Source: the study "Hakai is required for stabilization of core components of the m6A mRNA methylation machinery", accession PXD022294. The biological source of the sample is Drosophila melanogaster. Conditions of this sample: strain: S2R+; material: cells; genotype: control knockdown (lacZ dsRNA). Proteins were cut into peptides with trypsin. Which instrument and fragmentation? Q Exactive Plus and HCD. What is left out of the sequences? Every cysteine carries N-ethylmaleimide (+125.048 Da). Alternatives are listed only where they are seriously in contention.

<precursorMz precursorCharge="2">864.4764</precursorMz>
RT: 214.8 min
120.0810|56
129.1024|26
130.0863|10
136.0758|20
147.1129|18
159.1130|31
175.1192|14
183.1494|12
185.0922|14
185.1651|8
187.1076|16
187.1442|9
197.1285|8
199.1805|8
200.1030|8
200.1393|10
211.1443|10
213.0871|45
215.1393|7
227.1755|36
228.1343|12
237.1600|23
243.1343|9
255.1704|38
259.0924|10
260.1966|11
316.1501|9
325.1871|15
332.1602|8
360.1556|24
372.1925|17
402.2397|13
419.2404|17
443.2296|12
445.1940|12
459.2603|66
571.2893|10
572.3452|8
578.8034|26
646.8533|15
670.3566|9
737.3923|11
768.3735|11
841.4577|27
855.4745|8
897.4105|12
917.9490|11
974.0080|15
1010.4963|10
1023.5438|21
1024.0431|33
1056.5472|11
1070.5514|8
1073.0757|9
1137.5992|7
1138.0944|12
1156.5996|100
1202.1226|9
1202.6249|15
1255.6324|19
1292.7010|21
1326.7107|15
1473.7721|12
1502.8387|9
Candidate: (ac)-VLFGIPEHADSFILK (weak, 40%); else none of these (weak, 60%)
Annotation: y_1 = 147.11, y_2 = 260.20, y_10 = 1156.60, y_10^2 = 578.80, y_12 = 1326.71, y_13 = 1473.77, y_13^2 = 737.39, b_2 = 255.17, b_3 = 402.24, b_4 = 459.26, b_5 = 572.35, y_1-H2O = 129.10, y_1-NH3 = 130.09, b_2-H2O = 237.16, a_2 = 227.18, parent-H2O^2 = 855.47, Imm-F = 120.08